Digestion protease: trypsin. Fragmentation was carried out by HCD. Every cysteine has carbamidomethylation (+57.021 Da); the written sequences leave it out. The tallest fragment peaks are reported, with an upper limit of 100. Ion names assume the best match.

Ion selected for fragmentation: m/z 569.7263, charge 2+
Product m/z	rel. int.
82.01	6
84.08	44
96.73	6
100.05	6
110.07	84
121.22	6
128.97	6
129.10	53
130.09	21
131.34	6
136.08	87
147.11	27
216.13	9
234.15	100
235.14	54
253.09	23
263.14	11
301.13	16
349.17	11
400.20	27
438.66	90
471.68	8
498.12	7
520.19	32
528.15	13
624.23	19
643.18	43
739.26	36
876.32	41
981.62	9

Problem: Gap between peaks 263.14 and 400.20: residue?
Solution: Spacing 137.06 -> histidine (H), residue mass 137.06.

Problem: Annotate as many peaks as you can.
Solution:
  84.08 imm K-NH3
  110.07 imm H
  129.10 y1-H2O
  130.09 y1-NH3
  136.08 imm Y
  147.11 y1
  216.13 y2-H2O
  234.15 y2
  235.14 a2
  253.09 int. HD
  263.14 b2
  301.13 int. YH
  349.17 y3
  400.20 b3
  438.66 y7++
  520.19 y8++
  528.15 int. HDCD
  624.23 y5
  739.26 y6
  876.32 y7

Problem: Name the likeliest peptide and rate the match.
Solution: VYHDCDDSK - very strong

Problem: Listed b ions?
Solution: b2 and b3.

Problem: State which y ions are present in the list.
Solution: y1, y2, y3, y5, y6, y7 and y8.

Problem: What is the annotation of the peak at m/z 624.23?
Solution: The ion at m/z 624.23 is y5, corresponding to the last 5 residues (CDDSK), charge 1+.

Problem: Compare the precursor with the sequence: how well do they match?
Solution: The error is -1.4 ppm, given a calculated m/z of 569.7271.